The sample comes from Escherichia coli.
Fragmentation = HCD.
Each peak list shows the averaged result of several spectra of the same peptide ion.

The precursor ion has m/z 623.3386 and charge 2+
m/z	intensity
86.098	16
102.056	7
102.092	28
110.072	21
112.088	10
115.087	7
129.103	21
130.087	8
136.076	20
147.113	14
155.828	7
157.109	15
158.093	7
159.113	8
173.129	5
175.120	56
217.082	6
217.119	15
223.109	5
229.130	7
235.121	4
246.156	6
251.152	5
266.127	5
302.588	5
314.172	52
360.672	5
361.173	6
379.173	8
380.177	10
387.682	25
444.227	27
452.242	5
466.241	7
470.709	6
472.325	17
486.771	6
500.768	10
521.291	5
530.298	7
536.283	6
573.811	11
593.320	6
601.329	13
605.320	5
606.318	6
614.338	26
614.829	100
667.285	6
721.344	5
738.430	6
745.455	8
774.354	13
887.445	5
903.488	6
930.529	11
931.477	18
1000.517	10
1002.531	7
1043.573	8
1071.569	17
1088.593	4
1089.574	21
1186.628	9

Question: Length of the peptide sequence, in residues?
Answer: The peptide has 10 residues.

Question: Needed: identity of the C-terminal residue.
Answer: R, that is, arginine.

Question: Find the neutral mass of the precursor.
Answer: By the relation M = (m/z − 1.00728) × 2, M is 1244.663 Da.

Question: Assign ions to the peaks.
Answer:
m/z 175.120: y1 +R
m/z 246.156: y2 +A
m/z 472.325: y4 +LI
m/z 738.430: y6 +HE
m/z 1002.531: y8 +YT
m/z 1089.574: y9 +S
m/z 774.354: b6
m/z 387.682: b6++
m/z 887.445: b7 +L
m/z 444.227: b7++
m/z 1000.517: b8 +I
m/z 500.768: b8++
m/z 1071.569: b9 +A
m/z 536.283: b9++
m/z 157.109: y1-H2O
m/z 158.093: y1-NH3
m/z 229.130: y2-NH3
m/z 379.173: b6-NH3++
m/z 1043.573: a9
m/z 614.338: precursor-H2O++
m/z 614.829: precursor-NH3++
m/z 86.098: Imm-L/I
m/z 102.056: Imm-E
m/z 110.072: Imm-H
m/z 112.088: Imm-R-NH3
m/z 136.076: Imm-Y

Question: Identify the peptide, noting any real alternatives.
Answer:
#1 RSYTHELIAR (confident)

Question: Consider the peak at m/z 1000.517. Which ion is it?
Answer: The ion observed at m/z 1000.517 is b8. It represents the first 8 residues (RSYTHELI), charge 1+.